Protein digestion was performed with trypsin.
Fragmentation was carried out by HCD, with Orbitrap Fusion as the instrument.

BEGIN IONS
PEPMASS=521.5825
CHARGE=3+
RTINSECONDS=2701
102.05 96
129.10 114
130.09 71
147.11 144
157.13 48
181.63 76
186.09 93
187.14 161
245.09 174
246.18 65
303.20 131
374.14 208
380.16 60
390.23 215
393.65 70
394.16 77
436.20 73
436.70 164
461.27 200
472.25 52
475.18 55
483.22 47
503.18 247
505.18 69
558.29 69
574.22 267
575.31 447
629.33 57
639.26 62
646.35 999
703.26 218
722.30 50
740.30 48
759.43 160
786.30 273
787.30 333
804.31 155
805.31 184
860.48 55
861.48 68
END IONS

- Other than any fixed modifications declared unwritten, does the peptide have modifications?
  The answer is yes: oxidation on M2.

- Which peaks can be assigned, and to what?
  * 646.35 = y7
* 575.31 = y6
* 786.30 = b7-H2O
* 574.22 = b5
* 503.18 = b4
* 703.26 = b6
* 390.23 = y4
* 374.14 = b3
* 461.27 = y5
* 245.09 = b2
* 759.43 = y8
* 804.31 = b7
* 147.11 = y1
* 303.20 = y3
* 129.10 = y1-H2O
* 102.05 = E immonium
* 186.09 = internal AN
* 130.09 = y1-NH3
* 558.29 = y6-NH3
* 246.18 = y2
* 639.26 = b6-CH4SO
* 629.33 = y7-NH3
* 475.18 = a4
* 860.48 = y9
* 740.30 = b7-CH4SO

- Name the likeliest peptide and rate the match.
  1. PM[Oxidation]EEAETIANASGVK	99%

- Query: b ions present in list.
  b2, b3, b4, b5, b6 and b7.

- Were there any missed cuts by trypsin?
  None were missed.

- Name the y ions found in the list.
  y1, y2, y3, y4, y5, y6, y7, y8 and y9.

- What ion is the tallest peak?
  m/z 646.35 is labelled y7, which refers to the last 7 residues (ANASGVK), charge 1+.